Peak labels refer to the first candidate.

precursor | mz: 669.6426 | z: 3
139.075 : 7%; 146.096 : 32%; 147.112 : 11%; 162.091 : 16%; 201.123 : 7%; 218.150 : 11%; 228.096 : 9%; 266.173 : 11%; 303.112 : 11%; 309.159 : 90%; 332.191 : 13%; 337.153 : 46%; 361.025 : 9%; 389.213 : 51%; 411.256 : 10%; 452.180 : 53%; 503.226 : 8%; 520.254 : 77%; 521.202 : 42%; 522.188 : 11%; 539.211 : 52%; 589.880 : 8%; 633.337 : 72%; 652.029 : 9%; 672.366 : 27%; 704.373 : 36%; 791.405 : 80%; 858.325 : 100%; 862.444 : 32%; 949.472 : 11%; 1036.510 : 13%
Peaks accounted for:
m/z 147.11: y(1) +K
m/z 218.15: y(2) +A
m/z 332.19: y(3) +N
m/z 389.21: y(4) +G
m/z 520.25: y(5) +M
m/z 633.34: y(6) +I
m/z 704.37: y(7) +A
m/z 791.41: y(8) +S
m/z 862.44: y(9) +A
m/z 949.47: y(10) +S
m/z 1036.51: y(11) +S
m/z 337.15: b(2) +(+26.02)-YF
m/z 452.18: b(3) +D
m/z 539.21: b(4) +S
m/z 858.33: b(7) +FGD
m/z 201.12: y(2)-NH3
m/z 503.23: y(5)-NH3
m/z 521.20: b(4)-H2O
m/z 162.09: a(1)
m/z 309.16: a(2)
m/z 303.11: internal-MGN
Peptide: (+26.02)-YFDSFGDLSSASAIMGNAK
Conf.: very likely, 90%
Intensity explained: 86%
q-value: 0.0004
Precursor neutral mass: 2005.906 Da

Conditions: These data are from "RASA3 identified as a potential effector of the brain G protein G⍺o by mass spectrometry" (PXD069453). Taxon: Mus musculus. Sample conditions: material: whole brain lysate immunoprecipitate; treatment: anti-Gαo IP, GTPγS; dose: 100 µM nucleotide; extract: gel plug in-gel tryptic digest. The proteins underwent trypsin digestion. Instrument for these spectra: Q Exactive Plus.